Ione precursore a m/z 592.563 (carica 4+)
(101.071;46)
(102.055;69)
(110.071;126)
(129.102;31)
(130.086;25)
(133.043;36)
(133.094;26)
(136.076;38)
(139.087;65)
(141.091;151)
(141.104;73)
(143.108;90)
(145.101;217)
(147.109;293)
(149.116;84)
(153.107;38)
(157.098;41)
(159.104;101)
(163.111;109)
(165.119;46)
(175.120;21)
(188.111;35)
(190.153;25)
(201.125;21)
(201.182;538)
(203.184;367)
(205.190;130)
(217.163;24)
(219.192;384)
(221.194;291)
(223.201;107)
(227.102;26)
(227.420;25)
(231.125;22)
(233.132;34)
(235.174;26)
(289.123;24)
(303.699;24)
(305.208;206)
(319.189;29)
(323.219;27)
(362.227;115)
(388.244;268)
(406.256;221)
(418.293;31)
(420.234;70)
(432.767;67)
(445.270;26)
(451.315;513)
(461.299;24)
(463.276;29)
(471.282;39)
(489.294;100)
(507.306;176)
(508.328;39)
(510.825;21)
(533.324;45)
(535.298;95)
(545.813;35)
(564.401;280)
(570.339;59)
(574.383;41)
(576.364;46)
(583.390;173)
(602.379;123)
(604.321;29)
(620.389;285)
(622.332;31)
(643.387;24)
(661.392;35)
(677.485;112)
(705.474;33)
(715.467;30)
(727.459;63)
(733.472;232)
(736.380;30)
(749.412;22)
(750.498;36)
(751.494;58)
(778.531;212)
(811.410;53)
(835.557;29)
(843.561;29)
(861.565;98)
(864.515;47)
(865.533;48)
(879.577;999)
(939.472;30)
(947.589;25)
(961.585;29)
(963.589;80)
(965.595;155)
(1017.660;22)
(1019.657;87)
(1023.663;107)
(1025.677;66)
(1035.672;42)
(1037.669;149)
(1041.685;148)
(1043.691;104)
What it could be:
- (itraq8)-TESNQEVANPEHYIK(itraq8): 99%
Modified residues: an iTRAQ 8-plex tag on the N-terminus and an iTRAQ 8-plex tag on K15; Theoretical neutral mass: 2366.2328 Da; Matched intensity: 20%; Cleavages seen: 9 of 14; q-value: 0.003; Stretches of unproven order: Q5-N9, P10-E11
Assigned peaks: 101.071 = Q immonium | 102.055 = E immonium | 110.071 = H immonium | 136.076 = Y immonium | 305.208 = whole tag | 406.256 = b1 | 432.767 = y4++ | 451.315 = y1 | 507.306 = a2 | 535.298 = b2 | 545.813 = y6++ | 564.401 = y2 | 604.321 = b3-H2O | 622.332 = b3 | 727.459 = y3 | 736.380 = b4 | 864.515 = y4

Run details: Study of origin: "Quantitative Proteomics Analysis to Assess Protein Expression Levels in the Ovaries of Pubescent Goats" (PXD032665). Organism(s): Capra hircus. Experimental condition: strain: Anhui white goat; material: ovary; itraq mix: prepubertal and pubertal ovaries. The proteins underwent trypsin digestion. Instrument used: Q Exactive HF.